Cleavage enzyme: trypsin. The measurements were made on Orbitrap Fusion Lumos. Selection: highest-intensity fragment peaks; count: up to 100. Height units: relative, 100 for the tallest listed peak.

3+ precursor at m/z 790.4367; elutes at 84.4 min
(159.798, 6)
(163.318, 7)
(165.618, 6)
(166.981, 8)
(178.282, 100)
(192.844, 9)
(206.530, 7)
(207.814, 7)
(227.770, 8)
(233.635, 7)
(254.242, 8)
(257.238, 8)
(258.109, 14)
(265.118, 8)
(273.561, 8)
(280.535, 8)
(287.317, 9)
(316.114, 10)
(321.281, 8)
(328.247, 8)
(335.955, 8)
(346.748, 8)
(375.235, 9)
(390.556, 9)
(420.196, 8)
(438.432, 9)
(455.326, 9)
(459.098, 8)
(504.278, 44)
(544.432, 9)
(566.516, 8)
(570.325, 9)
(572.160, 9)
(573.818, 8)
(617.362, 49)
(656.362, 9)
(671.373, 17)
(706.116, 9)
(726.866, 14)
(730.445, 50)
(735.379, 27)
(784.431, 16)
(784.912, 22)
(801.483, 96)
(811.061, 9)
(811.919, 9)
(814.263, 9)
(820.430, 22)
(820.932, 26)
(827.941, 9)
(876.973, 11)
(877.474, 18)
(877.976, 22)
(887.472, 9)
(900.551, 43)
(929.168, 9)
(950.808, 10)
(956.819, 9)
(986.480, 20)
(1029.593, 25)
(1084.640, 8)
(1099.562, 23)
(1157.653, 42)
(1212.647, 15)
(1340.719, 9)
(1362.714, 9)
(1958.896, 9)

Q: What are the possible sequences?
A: VKETNVGEELLQEVAILESLR (high, 99%)

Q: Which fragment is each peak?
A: 258.109 [internal QE]; 316.114 [internal GEE]; 375.235 [y3]; 504.278 [y4]; 570.325 [y10-H2O 2+]; 617.362 [y5]; 671.373 [b6]; 726.866 [b13-NH3 2+]; 730.445 [y6]; 735.379 [b13 2+]; 784.431 [p-H2O 3+]; 784.912 [b14 2+]; 801.483 [y7]; 811.919 [b15-NH3 2+]; 820.430 [b15 2+]; 820.932 [b15 2+ isotope]; 876.973 [b16 2+]; 877.474 [b16 2+ isotope]; 877.976 [b16 2+ 2nd isotope]; 900.551 [y8]; 986.480 [b9]; 1029.593 [y9]; 1099.562 [b10]; 1157.653 [y10]; 1212.647 [b11]